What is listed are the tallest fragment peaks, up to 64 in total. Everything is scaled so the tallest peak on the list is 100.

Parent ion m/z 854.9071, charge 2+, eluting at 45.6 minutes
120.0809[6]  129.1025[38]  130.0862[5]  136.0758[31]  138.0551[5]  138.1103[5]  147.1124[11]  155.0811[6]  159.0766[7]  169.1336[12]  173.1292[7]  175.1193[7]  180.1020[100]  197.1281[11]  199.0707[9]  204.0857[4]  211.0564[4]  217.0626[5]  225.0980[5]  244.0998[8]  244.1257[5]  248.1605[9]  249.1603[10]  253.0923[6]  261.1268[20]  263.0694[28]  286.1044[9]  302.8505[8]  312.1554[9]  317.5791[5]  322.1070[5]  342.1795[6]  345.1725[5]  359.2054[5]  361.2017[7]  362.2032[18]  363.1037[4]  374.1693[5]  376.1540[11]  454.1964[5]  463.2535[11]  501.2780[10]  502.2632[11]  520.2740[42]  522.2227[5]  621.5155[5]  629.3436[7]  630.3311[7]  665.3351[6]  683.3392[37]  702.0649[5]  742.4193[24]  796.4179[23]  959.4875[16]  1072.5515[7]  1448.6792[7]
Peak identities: 147.1124 [y1]; 248.1605 [y2]; 362.2032 [y3]; 463.2535 [y4]; 520.2740 [y5]; 683.3392 [y6]; 796.4179 [y7]; 959.4875 [y8]; 1072.5515 [y9]; 1448.6792 [y13]; 261.1268 [b2]; 376.1540 [b3]; 129.1025 [y1-H2O]; 130.0862 [y1-NH3]; 345.1725 [y3-NH3]; 502.2632 [y5-H2O]; 665.3351 [y6-H2O]; 197.1281 [b2-CH4SO]; 312.1554 [b3-CH4SO]; 374.1693 [int. GTNT]; 136.0758 [imm(Y)]
Peptide call: IM[Oxidation]DSSSLYLYGTNTK [0.99]
Elemental formula: C74H117N17O27S
Precursor mass error: -1.7 ppm
Matched intensity: 48%
Bond coverage: 11 of 14
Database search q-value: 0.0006
Neutral mass: 1707.800 Da
Residues the ladder does not order: I1-M2

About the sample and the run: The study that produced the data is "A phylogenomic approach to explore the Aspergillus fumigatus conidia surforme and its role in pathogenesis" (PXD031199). The peptides result from digestion with trypsin. These spectra were measured on Q Exactive HF.